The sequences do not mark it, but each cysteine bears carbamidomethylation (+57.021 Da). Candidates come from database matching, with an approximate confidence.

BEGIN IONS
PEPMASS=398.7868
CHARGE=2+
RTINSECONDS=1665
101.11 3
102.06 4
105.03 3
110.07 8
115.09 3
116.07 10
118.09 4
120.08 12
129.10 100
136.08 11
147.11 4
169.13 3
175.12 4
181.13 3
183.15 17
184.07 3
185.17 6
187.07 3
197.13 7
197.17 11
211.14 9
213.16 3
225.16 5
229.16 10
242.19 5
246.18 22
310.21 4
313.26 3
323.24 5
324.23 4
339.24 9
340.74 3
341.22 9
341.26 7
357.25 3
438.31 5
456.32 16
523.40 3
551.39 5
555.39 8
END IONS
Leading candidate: KIVPIKV [0.99]
Mods: none
Chemical formula: C39H73N9O8
Monoisotopic mass: 795.5582 Da
Precursor error: +1.0 ppm
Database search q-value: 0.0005
Precursor neutral mass: 795.559 Da
Termini: one end was not made by the enzyme
Order taken from the database: K1-I2
Fragment assignments: 101.11: a1, 118.09: y1, 211.14: b4-17^2, 225.16: b2-17, 229.16: y2-17, 242.19: b2, 246.18: y2, 310.21: int IVP, 313.26: a3, 323.24: b3-18, 324.23: b3-17, 339.24: int PIK, 341.26: b3, 438.31: b4, 456.32: y4, 523.40: a5, 551.39: b5, 555.39: y5

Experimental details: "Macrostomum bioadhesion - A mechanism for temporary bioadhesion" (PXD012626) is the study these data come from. This sample is of Macrostomum lignano origin. The sample: strain: DV1; material: tail tissue; extract: deglycosylated. Digest: Lys-N. Spectra were acquired by HCD fragmentation; the instrument was Q Exactive.